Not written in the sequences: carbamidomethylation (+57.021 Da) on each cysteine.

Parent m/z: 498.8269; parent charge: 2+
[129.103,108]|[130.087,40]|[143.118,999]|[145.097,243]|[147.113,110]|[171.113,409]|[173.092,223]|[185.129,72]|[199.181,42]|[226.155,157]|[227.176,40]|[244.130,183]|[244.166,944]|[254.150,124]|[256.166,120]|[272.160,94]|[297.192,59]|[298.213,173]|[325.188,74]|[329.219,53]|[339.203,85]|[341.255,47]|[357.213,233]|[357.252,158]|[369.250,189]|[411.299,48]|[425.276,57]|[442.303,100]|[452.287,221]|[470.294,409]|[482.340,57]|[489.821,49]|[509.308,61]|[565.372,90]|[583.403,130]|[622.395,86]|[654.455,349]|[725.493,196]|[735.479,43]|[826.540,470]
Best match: AVTAALLIPK
Estimated probability: 99%
Modifications: none
Precursor mass error: +1.3 ppm
Explained intensity: 82%
Organism: Homo sapiens
Measured neutral mass: 995.639 Da
Marked peaks: 147.113 (y1 +K), 244.166 (y2 +P), 357.252 (y3 +I), 654.455 (y6 +ALL), 725.493 (y7 +A), 826.540 (y8 +T), 171.113 (b2 +AV), 272.160 (b3 +T), 129.103 (y1-18), 130.087 (y1-17), 226.155 (y2-18), 254.150 (b3-18), 325.188 (b4-18), 509.308 (b6-18), 622.395 (b7-18), 735.479 (b8-18), 143.118 (a2), 489.821 (prec-18^2), 145.097 (int TA-28), 173.092 (int TA), 185.129 (int AL), 199.181 (int LL-28), 227.176 (int LL), 244.130 (int TAA), 256.166 (int AAL), 298.213 (int ALL), 357.213 (int TAAL), 369.250 (int AALL), 411.299 (int ALLI)

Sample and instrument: The sample was sourced from Homo sapiens. Ion dissociation was performed by HCD.